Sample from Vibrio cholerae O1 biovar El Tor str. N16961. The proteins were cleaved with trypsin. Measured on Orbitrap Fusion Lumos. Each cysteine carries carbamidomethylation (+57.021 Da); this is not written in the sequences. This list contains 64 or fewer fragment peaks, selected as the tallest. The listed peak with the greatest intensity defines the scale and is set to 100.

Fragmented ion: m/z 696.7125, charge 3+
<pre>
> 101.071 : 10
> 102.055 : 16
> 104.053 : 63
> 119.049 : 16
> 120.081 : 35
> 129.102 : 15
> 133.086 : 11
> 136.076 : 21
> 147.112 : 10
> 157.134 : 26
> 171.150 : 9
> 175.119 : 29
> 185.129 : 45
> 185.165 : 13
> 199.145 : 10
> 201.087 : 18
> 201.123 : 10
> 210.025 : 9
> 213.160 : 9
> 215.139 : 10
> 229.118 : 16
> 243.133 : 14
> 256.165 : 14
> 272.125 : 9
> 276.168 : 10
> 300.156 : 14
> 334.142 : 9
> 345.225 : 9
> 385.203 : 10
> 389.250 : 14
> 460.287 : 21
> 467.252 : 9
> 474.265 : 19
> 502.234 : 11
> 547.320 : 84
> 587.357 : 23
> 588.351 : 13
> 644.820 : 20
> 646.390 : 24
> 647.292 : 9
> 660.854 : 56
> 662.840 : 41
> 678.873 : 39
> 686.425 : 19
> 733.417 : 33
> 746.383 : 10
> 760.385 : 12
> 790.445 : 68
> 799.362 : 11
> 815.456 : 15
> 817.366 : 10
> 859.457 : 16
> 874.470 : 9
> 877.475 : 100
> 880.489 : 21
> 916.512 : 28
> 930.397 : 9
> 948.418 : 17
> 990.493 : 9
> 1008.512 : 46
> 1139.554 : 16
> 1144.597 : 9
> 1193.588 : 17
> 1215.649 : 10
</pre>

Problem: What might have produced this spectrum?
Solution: LDAFIEAIAEVTEVIEVAR, probability 99%

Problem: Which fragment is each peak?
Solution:
mz,ion
120.08,Imm-F
175.12,y1
916.51,y8
587.36,y5
686.43,y6
474.27,y4
102.06,Imm-E
229.12,b2
815.46,y7
300.16,b3
760.39,b7
201.12,a2
1215.65,y11
345.23,y3
Further peaks fit a co-eluting peptide: IAAEMVDSMMMSGSVSAITR, 3+, precursor 696.32. Ions: b2 185.13, b3 256.17, y2 276.17, y3 389.25, y4 460.29, y5 547.32, y6 646.39, y7 733.42, y8 790.45, y9 877.48, b9 948.42, y10 1008.51, y11 1139.55